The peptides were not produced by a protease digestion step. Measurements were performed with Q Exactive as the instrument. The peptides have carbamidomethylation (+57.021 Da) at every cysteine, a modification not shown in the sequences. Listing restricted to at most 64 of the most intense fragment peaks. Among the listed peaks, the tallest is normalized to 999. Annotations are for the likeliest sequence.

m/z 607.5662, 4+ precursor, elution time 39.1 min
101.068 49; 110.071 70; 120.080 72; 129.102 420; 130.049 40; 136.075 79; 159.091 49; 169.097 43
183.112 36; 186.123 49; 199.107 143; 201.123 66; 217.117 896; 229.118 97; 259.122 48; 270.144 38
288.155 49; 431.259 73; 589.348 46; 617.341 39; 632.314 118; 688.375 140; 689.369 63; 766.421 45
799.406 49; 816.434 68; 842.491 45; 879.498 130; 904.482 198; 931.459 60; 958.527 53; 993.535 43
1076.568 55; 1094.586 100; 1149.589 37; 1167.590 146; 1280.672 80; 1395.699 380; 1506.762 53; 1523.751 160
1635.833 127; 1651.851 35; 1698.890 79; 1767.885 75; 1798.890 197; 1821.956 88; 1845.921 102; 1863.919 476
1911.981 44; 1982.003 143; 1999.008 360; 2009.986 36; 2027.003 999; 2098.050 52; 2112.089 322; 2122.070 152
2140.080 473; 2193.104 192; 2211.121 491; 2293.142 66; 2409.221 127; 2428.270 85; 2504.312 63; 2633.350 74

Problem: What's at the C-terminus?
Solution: T = threonine.

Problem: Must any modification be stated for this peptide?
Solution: No, there is none to report.

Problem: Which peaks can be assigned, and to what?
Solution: 217.117 y2 | 288.155 y3 | 904.482 y8 | 2112.089 y19 | 229.118 b2 | 879.498 b8 | 993.535 b10 | 1094.586 b11 | 1280.672 b12 | 1395.699 b13 | 1523.751 b14 | 1863.919 b17 | 2027.003 b18 | 2140.080 b19 | 2211.121 b20 | 199.107 y2-H2O | 270.144 y3-H2O | 1076.568 b11-H2O | 1845.921 b17-H2O | 2009.986 b18-NH3 | 2122.070 b19-H2O | 2193.104 b20-H2O | 201.123 a2 | 1999.008 a18 | 169.097 int. AP | 617.341 int. PSRYI | 688.375 int. PSRYIA | 110.071 immonium H | 136.075 immonium Y | 159.091 immonium W

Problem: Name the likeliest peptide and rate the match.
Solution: IDSKKVAHGGTWDQPSRYIAPT - very high

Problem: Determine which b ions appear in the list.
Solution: b2, b8, b10, b11, b12, b13, b14, b17, b18, b19 and b20.

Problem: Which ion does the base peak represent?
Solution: Identity of m/z 2027.003: b18 - the first 18 residues (IDSKKVAHGGTWDQPSRY), charge 1+.